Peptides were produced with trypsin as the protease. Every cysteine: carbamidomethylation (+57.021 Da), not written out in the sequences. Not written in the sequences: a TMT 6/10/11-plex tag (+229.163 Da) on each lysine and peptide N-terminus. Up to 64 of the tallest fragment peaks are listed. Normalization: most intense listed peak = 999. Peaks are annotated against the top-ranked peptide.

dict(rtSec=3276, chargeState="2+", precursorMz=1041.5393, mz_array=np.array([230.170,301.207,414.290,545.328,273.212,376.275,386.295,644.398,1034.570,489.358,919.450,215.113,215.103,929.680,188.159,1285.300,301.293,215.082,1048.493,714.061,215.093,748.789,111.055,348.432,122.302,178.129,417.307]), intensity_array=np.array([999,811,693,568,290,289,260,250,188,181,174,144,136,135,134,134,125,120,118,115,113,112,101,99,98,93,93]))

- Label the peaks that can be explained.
  376.275 → y1 +K
489.358 → y2 +L
1034.570 → y7
301.207 → b1 +A
414.290 → b2 +I
545.328 → b3 +M
644.398 → b4 +V
919.450 → b6 +CD
1048.493 → b7 +E
273.212 → a1
386.295 → a2
230.170 → whole tag

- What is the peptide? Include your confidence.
  AIMVCDEPSTMELK
How sure: high, 99%
Lower-ranked matches: nothing close

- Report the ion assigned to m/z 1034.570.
  That's y7 at m/z 1034.570, in other words the last 7 residues (PSTMELK), charge 1+.

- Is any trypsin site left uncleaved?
  There are none.